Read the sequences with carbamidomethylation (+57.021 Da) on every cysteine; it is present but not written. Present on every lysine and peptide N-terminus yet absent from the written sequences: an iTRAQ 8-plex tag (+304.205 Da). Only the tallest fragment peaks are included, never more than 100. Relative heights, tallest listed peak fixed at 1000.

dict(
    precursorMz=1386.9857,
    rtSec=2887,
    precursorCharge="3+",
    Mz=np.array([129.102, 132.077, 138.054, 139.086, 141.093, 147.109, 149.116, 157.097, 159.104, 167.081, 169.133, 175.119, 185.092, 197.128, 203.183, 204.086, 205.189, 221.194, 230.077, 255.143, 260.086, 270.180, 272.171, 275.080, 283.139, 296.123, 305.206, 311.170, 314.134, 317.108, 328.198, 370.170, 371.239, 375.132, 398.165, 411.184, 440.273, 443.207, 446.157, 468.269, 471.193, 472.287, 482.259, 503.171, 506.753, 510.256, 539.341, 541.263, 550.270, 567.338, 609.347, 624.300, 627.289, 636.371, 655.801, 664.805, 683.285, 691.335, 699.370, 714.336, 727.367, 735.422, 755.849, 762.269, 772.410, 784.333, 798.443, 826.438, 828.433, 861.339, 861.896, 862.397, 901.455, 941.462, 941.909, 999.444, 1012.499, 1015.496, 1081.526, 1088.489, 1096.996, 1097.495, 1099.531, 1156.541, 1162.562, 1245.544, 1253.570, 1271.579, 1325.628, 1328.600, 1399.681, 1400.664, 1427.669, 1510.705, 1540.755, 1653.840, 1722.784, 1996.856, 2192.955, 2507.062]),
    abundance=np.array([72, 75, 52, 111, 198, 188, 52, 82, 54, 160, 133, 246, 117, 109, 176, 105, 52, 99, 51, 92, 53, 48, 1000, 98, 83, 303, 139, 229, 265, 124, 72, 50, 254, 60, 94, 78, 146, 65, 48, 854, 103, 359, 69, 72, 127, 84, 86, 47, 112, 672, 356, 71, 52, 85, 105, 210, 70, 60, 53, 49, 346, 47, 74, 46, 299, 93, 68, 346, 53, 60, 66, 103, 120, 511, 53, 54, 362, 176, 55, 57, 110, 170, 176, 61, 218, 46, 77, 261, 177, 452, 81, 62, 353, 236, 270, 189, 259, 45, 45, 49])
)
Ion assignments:
175.119: y1
272.171: y2
371.239: y3
472.287: y4
609.347: y5
772.410: y6
901.455: y7
1015.496: y8
1162.562: y9
1325.628: y10
1510.705: y12
755.849: y12(2+)
1722.784: y14
861.896: y14(2+)
941.909: y15(2+)
1996.856: y16
2192.955: y18
1096.996: y18(2+)
1253.570: y21(2+)
468.269: b1
567.338: b2
727.367: b3
826.438: b4
941.462: b5
1012.499: b6
1099.531: b7
1156.541: b8
1271.579: b9
1328.600: b10
1427.669: b11
1540.755: b12
1653.840: b13
255.143: y2-NH3
1088.489: y18-NH3(2+)
1081.526: b7-H2O
440.273: a1
539.341: a2
699.370: a3
798.443: a4
1399.681: a11
129.102: GV-CO internal
157.097: GV internal
167.081: PS-H2O internal
169.133: PV-CO internal
185.092: PS internal
197.128: PV internal
230.077: GDG internal
260.086: SGD internal
270.180: GVL internal
275.080: NC internal
296.123: PSE-H2O internal
311.170: PVN internal
314.134: PSE internal
317.108: SGDG internal
375.132: CVD internal
398.165: PDGQ internal
411.184: PSEP internal
510.256: PSEPV internal
624.300: PSEPVN internal
862.397: y14(2+)+i
1097.495: y18(2+)+i
Candidate: YVCVDASGDGVLLPSEPVNCPDGQYFNEYHTVPR
Reliability: confident, 99%
Modified residues: only the fixed ones | Elemental formula: C176[13C]7H272N47[15N]O59S2 | Backbone bonds with an ion: 28 of 33 | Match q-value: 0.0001 | Source protein: Chitin-binding type-2 domain-containing protein (C7M84_008580, A0A3R7PPG5) | Location: 46-79 | Neutral mass: 4157.935 Da | Cleavage: one end was not made by the enzyme

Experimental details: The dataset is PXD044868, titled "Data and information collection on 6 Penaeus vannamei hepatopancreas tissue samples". Biological source: Penaeus vannamei. Experimental condition: material: hepatopancreas; treatment: white spot syndrome virus infection; time: 12 h post infection. Cleaved with trypsin. The mass spectrometer used for acquisition was Q Exactive HF.